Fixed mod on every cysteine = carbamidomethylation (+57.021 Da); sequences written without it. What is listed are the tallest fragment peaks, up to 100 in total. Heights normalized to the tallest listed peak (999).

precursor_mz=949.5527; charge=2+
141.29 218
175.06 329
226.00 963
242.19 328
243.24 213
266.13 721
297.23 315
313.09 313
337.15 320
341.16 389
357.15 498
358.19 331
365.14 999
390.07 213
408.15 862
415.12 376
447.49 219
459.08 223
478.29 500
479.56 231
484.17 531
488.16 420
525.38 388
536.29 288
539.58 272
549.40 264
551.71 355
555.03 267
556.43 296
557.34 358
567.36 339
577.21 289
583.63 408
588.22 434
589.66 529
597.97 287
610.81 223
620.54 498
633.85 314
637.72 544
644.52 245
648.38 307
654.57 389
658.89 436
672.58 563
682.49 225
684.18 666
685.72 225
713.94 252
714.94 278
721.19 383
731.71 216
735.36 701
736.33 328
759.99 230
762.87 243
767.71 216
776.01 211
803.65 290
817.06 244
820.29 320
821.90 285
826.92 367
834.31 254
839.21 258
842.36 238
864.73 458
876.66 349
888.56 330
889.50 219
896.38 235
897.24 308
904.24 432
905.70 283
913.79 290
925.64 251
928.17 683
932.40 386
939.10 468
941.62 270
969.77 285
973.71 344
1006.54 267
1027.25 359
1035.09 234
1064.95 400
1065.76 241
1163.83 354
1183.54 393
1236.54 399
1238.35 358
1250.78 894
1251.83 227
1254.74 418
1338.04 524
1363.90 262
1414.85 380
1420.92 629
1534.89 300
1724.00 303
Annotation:
m/z 175.06: y1
m/z 266.13: b3
m/z 365.14: b4
m/z 478.29: b5
m/z 484.17: y4
m/z 583.63: y5
m/z 648.38: b7
m/z 682.49: y13++
m/z 735.36: b8
m/z 736.33: b8 iso1
m/z 767.71: y15++
m/z 817.06: y16++
m/z 834.31: b9
m/z 864.73: y8
m/z 1163.83: y11
m/z 1250.78: y12
m/z 1251.83: y12 iso1
m/z 1363.90: y13
m/z 1414.85: b15
m/z 1420.92: y14
m/z 1724.00: b18
Possible peptides:
1. GAHVIGLSVLSGSHVPLVR (very high)
Modifications: none
Formula: C85H144N26O23
Calculated monoisotopic mass: 1897.0898 Da
Mass error: +0.6 ppm
Matched intensity: 25%
Backbone bonds with an ion: 11 of 18
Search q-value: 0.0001
Source protein: Protein meaA (KEC54_01200, A0AAX3WFR7)
Protein positions: 581-599
Taxon: Methylorubrum extorquens
Stretches of unproven order: G1-H3, L10-S11, G12-H14, P16-V18

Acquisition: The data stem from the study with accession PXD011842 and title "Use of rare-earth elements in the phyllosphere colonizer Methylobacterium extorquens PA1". Sampled organism(s): Methylorubrum extorquens PA1. Recorded for this sample: strain: PA1; material: bacterial cells. The proteins were cleaved with trypsin. How were the spectra acquired? On Orbitrap Fusion, using HCD. Fragment masses are of low resolution, good to about 0.5 m/z.